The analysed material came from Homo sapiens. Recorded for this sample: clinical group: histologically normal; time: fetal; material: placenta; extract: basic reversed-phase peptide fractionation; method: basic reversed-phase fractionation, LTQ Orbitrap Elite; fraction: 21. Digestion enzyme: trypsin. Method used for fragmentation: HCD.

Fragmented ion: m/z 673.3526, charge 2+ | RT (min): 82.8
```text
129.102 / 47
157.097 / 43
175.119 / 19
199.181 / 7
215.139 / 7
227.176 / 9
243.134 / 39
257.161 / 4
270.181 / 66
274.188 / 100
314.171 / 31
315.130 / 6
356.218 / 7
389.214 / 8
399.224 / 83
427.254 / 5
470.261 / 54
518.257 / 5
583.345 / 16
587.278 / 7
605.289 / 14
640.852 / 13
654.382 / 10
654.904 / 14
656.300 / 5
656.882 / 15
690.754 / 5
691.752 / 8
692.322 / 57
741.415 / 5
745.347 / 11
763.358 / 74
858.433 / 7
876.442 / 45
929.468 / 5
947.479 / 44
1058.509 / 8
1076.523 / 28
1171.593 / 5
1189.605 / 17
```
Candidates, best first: {"[Carbamyl]-ILEALASSEDVR": 0.99}
Chemical formula: C56H96N16O22 | Mass error: +1.6 ppm | Intensity explained: 91% | Observed mass: 1344.691 Da
Fragment ions:
274.188 → y(2)
399.224 → b(3)
763.358 → y(7)
270.181 → b(2)
692.322 → y(6)
470.261 → b(4)
129.102 → a(1)
876.442 → y(8)
947.479 → y(9)
157.097 → b(1)
243.134 → LE internal
314.171 → LEA internal
1076.523 → y(10)
175.119 → y(1)
1189.605 → y(11)
583.345 → b(5)
605.289 → y(5)
745.347 → y(7)-H2O
654.382 → b(6)
1058.509 → y(10)-H2O
389.214 → y(3)
215.139 → LE-CO internal
858.433 → y(8)-H2O
587.278 → y(5)-H2O
741.415 → b(7)
518.257 → y(4)
929.468 → y(9)-H2O
1171.593 → b(11)
427.254 → LEAL internal
257.161 → y(2)-NH3